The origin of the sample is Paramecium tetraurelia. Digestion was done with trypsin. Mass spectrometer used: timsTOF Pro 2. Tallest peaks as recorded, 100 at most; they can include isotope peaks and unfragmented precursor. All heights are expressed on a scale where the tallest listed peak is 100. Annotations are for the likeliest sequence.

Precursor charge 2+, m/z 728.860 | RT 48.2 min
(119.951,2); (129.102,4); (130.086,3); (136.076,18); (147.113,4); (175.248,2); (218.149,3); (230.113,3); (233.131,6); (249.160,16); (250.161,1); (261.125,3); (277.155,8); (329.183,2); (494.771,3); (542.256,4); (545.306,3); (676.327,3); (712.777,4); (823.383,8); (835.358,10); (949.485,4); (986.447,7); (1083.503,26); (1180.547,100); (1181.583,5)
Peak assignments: 147.113 -> y1 +K, 218.149 -> y2 +A, 676.327 -> y6, 823.383 -> y7 +F, 986.447 -> y8 +Y, 1083.503 -> y9 +P, 542.256 -> y9²⁺, 1180.547 -> y10 +P, 277.155 -> b2 +IY, 129.102 -> y1-H2O, 130.086 -> y1-NH3, 329.183 -> y3-NH3, 249.160 -> a2, 136.076 -> imm. Y, 250.161 -> a2 13C
Candidate: IYPPYFSQDQAK
Estimated confidence: high, 99%
PTMs: none | Molecular formula: C69H97N15O20 | Matched intensity: 82% | Backbone bonds with an ion: 7 of 11 | Measured neutral mass: 1455.705 Da